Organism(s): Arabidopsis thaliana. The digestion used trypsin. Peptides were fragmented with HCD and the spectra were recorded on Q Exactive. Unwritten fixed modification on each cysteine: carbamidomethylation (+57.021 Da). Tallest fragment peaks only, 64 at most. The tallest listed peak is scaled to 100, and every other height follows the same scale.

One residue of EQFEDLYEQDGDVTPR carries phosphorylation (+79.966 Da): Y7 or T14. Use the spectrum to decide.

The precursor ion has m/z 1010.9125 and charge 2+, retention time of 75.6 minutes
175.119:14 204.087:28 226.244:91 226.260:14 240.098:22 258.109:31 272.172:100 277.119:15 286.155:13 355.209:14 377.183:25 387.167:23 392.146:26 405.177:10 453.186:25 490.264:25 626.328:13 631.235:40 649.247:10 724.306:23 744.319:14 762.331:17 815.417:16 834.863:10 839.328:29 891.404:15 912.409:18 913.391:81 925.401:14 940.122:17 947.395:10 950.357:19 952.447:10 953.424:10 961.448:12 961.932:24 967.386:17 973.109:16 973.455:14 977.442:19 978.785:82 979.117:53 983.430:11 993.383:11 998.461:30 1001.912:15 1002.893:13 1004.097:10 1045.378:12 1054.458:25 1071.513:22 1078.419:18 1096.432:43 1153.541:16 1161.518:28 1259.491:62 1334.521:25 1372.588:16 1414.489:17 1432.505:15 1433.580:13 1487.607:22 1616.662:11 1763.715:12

Modification at T14 explains y3 at 453.186, y7 at 839.328 and y9 at 1096.432; modification at Y7 does not. With the modification at T14, the peptide reads EQFEDLYEQDGDVT[Phospho]PR.

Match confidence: 99%
Interpreted peaks: 175.119 y1; 240.098 b2-H2O; 258.109 b2; 272.172 y2; 277.119 int(FE); 355.209 y3-H3PO4; 377.183 a3; 387.167 b3-H2O; 392.146 int(FED); 405.177 b3; 453.186 y3; 626.328 y6-H3PO4; 631.235 b5-H2O; 649.247 b5; 724.306 y6; 762.331 b6; 839.328 y7; 925.401 b7; 950.357 y8-NH3; 961.932 p-H3PO4^2+; 967.386 y8; 998.461 y9-H3PO4; 1001.912 p-H2O^2+; 1078.419 y9-H2O; 1096.432 y9; 1161.518 y10-H3PO4; 1259.491 y10; 1372.588 y11; 1487.607 y12; 1616.662 y13; 1763.715 y14